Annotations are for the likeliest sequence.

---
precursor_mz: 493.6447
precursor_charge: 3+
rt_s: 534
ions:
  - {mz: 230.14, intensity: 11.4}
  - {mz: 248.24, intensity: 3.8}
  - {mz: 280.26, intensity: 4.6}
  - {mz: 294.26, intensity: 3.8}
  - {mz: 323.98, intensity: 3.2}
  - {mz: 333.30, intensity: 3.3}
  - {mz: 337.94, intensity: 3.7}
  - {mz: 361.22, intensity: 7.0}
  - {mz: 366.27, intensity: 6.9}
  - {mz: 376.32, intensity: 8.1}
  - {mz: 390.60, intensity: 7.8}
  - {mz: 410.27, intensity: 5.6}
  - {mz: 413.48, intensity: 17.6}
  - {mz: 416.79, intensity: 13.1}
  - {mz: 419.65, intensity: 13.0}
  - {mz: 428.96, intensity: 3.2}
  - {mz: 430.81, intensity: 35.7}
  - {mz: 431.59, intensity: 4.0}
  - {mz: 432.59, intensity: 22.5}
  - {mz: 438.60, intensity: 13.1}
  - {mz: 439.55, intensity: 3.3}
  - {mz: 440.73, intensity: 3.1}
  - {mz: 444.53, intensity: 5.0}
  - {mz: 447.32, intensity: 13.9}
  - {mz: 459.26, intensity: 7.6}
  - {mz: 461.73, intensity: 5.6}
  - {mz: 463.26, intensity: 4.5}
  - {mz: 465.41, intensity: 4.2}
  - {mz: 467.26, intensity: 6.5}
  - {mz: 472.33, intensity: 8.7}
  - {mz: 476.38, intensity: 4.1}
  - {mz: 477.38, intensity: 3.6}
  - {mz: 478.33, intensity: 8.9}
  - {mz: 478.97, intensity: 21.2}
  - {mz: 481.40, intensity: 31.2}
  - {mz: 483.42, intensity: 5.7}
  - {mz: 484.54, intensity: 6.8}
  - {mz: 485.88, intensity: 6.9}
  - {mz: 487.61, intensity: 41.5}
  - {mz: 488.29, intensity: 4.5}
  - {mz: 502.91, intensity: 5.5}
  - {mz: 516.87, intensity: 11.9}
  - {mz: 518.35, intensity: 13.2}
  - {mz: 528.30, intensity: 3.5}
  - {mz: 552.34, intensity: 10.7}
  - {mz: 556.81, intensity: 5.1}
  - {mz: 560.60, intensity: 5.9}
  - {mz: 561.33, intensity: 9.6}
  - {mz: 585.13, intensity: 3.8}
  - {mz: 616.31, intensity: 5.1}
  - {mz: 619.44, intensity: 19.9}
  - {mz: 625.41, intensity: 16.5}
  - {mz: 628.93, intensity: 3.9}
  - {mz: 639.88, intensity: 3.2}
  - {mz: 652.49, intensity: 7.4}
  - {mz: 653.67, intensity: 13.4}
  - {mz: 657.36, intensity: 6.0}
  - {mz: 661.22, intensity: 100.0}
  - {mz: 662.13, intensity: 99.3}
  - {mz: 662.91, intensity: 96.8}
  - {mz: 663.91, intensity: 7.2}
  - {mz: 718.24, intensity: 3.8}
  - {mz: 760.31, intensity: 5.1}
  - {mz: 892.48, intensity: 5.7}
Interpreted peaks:
y1+ 376.32
b4++ 430.81
y2+ 447.32
b5-H2O++ 472.33
b5++ 481.40
prec-H2O+++ 487.61
b6++ 516.87
y3+ 518.35
b7++ 552.34
y4+ 619.44
y7+ 892.48
Proposed peptide: [TMT6plex]-K[TMT6plex]SGETAAK[TMT6plex], probability 99%
Modifications: a TMT 6/10/11-plex tag on the N-terminus, a TMT 6/10/11-plex tag on K1 and a TMT 6/10/11-plex tag on K8 | Formula: C56[13C]12H118N13[15N]3O19 | Monoisotopic mass: 1477.9073 Da | Error: +3.4 ppm | Share of listed intensity explained: 24% | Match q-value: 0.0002 | Neutral mass: 1477.912 Da

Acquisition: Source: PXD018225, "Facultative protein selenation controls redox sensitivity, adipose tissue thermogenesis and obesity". The biological material was derived from Mus musculus. For digestion, trypsin was used. Fragmentation by CID; spectra measured on LTQ Orbitrap Velos. MS2 resolution: low (0.5 m/z tolerance).